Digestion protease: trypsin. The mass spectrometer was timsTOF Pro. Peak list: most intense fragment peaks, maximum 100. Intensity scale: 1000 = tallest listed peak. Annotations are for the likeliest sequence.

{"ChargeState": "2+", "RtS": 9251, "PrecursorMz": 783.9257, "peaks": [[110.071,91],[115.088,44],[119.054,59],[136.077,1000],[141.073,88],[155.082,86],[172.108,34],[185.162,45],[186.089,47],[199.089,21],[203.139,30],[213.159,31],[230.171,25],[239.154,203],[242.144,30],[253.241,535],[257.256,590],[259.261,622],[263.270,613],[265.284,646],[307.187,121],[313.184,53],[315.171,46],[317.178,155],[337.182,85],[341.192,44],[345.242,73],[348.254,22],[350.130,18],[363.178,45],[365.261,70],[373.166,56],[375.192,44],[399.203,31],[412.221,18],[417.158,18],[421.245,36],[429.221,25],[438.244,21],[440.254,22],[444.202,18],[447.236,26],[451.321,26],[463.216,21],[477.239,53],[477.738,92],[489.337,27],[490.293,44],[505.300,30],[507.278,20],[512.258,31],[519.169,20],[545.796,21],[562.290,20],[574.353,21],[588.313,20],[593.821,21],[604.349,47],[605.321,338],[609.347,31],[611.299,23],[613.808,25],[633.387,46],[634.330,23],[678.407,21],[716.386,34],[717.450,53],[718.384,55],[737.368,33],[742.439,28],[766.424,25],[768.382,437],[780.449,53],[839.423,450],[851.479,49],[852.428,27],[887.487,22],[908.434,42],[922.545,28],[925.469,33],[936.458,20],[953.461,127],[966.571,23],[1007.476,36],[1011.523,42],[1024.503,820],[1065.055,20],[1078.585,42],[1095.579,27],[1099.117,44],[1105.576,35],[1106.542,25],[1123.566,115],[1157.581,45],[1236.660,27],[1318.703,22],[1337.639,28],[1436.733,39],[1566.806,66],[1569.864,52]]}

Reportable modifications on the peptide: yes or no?
Yes - a TMTpro tag on the N-terminus.

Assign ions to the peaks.
- 136.077: immonium Y
- 203.139: y2
- 313.184: y3-H2O
- 348.254: a1
- 490.293: b2
- 605.321: b3
- 768.382: b4
- 839.423: b5
- 925.469: a6
- 953.461: b6
- 1007.476: b7-NH3
- 1024.503: b7
- 1095.579: a8
- 1106.542: b8-NH3
- 1123.566: b8
- 1236.660: b9

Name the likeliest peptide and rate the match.
[TMTpro]-ANDYANAVLQAL - firm

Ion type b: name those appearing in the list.
b2, b3, b4, b5, b6, b7, b8 and b9.